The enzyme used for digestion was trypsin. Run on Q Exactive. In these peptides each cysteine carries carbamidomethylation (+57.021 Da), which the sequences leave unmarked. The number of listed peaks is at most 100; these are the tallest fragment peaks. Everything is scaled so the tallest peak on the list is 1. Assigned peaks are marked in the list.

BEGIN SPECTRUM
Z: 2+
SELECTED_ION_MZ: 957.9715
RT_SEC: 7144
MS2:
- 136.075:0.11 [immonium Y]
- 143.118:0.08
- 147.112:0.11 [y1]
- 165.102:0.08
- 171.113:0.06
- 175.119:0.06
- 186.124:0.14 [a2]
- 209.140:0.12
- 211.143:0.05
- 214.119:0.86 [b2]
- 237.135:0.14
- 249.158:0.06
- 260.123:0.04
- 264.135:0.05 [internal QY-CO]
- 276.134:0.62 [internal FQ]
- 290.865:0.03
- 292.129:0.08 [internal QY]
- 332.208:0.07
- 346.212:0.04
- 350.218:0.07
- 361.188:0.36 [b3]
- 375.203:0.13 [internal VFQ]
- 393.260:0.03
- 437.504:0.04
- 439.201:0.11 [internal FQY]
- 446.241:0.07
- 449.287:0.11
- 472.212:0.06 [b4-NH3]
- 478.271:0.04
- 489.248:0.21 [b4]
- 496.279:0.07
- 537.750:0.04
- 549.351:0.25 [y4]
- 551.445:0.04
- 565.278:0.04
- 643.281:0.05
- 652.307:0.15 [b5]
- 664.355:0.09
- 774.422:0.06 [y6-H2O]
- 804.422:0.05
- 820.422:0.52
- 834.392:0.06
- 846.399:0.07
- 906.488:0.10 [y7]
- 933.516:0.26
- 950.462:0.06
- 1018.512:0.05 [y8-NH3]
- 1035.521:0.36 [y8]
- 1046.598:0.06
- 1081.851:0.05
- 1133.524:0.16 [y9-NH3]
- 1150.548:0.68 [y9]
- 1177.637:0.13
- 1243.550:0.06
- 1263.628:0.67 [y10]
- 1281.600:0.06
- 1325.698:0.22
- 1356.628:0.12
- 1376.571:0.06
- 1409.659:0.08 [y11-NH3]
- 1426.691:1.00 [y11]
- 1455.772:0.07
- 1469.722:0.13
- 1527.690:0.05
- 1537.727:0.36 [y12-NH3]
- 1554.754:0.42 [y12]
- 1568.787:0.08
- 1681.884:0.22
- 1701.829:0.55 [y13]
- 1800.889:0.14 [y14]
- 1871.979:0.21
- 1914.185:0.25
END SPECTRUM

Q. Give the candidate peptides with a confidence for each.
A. (carb)-AVFQYIDENQDRFVK
Estimated confidence: 0.85